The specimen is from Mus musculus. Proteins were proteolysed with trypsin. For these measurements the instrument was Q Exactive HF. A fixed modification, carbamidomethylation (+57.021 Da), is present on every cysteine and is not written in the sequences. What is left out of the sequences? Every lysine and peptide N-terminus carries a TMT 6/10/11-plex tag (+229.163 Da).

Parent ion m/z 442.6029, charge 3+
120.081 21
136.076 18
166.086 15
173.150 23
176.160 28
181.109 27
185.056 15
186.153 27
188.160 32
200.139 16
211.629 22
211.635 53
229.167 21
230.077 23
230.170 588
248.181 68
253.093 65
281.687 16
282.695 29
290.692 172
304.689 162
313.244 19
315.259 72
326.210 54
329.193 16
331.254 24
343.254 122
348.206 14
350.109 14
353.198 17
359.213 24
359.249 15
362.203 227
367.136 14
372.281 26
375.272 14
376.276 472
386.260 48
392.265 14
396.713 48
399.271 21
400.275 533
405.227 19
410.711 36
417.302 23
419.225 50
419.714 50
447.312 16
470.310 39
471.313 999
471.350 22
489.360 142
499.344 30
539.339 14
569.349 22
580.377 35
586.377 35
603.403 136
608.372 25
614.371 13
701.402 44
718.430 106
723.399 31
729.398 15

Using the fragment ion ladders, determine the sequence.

In neutral form, the 3+ precursor at m/z 442.6029 has a mass of 1324.787 Da.

y ions read from the C-terminal end; the starting point is water plus a proton (19.018):
y1 376.276: +357.258 = K(+229.16)
y2 489.360: +113.084 = L/I
y3 603.403: +114.043 = N
y4 718.430: +115.027 = D
Delta mass, final y ion to intact peptide (MH+): 607.36 = a gap, not read here

The b-ion series, read from the N-terminus, with a start of 1.007 (one proton):
b1 343.254: +342.247 = L/I with the terminal +229.16
b2 400.275: +57.021 = G
b3 471.313: +71.038 = A
b4 608.372: +137.059 = H
b5 723.399: +115.027 = D
Last b -> MH+ - H2O (whole peptide): 584.38 = a gap, not read here

The peptide in the match is LGAHDNLK, at 1324.787 Da by calculation. These steps cannot tell L from I.

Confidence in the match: very high
Peak identities: 376.276 (y(1)); 489.360 (y(2)); 603.403 (y(3)); 718.430 (y(4)); 343.254 (b(1)); 400.275 (b(2)); 471.313 (b(3)); 608.372 (b(4)); 304.689 (b(4) 2+); 723.399 (b(5)); 362.203 (b(5) 2+); 419.225 (b(6) 2+); 359.249 (y(1)-NH3); 471.350 (y(2)-H2O); 586.377 (y(3)-NH3); 701.402 (y(4)-NH3); 353.198 (b(5)-H2O 2+); 410.711 (b(6)-NH3 2+); 315.259 (a(1)); 372.281 (a(2)); 580.377 (a(4)); 230.077 (int. DN); 253.093 (int. HD); 367.136 (int. HDN); 230.170 (cleaved tag)